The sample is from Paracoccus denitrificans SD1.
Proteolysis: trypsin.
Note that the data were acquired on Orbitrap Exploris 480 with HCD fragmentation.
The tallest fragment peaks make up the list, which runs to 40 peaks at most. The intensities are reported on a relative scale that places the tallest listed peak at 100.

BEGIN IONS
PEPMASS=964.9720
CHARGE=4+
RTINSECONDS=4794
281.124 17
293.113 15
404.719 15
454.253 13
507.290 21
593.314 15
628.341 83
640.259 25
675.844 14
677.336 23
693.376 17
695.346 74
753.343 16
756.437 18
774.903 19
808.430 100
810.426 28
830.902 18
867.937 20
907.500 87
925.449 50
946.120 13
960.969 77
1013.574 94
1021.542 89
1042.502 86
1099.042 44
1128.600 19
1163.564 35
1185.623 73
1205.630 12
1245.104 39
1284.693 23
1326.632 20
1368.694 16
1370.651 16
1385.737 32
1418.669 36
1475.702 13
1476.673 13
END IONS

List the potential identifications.
LHASAGSALVNPSYYELYADDAYTVGN(deam)SGLKPEINR
Confidence: 99%

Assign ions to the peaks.
  808.430 b9
  1013.574 y9
  1021.542 b11
  907.500 b10
  1042.502 y19(2+)
  628.341 y5
  960.969 y18(2+)
  695.346 b8
  1185.623 y11
  925.449 y17(2+)
  1099.042 y20(2+)
  1245.104 y22(2+)
  1418.669 y25(2+)
  1163.564 y21(2+)
  1385.737 y13
  810.426 y15(2+)
  640.259 PSYYE internal
  677.336 b8-H2O
  1284.693 y12
  507.290 y9(2+)
  867.937 y16(2+)
  1326.632 y23(2+)
  1128.600 y10
  774.903 y14(2+)
  756.437 y6
  830.902 b16(2+)
  693.376 y13(2+)
  1368.694 b14
  753.343 PSYYEL internal
  404.719 b9(2+)
  293.113 YE internal
  593.314 y11(2+)
  675.844 b14-H2O(2+)
  454.253 b10(2+)
  1475.702 y26(2+)
  946.120 y25(3+)
  1205.630 b13